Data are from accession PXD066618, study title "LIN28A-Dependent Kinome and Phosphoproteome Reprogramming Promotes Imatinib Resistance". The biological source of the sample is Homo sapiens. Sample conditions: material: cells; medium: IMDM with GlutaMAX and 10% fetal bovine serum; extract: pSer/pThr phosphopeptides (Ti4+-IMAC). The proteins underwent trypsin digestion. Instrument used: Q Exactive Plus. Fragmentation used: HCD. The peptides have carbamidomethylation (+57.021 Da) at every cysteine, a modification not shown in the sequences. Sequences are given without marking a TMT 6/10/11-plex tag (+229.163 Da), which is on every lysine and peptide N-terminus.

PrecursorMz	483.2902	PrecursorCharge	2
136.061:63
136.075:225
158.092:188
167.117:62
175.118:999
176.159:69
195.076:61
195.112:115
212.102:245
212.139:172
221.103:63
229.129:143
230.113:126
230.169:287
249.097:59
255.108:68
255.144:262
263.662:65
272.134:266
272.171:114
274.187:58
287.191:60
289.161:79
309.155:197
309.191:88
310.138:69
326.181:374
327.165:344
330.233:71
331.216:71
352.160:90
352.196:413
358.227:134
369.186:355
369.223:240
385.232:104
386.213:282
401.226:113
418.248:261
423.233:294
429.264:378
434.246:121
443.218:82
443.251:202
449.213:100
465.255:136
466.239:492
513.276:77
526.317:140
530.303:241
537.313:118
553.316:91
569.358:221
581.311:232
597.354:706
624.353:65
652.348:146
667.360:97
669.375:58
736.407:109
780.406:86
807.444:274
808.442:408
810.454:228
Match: GAAPAPPR
P(correct): 0.99
Calculated mass: 964.5657 Da | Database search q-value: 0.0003 | From protein: Treacle protein (TCOF1, Q13428) | Location: 450-457 | Order not shown by the fragments: none
Assignments: y1-NH3 at 158.092, y1 at 175.118, intact tag at 230.169, y2-NH3 at 255.144, y2 at 272.171, b1 at 287.191, a2 at 330.233, y3-NH3 at 352.196, b2 at 358.227, y3 at 369.223, y4-NH3 at 423.233, b3 at 429.264, b4 at 526.317, y5 at 537.313, a5 at 569.358, b5 at 597.354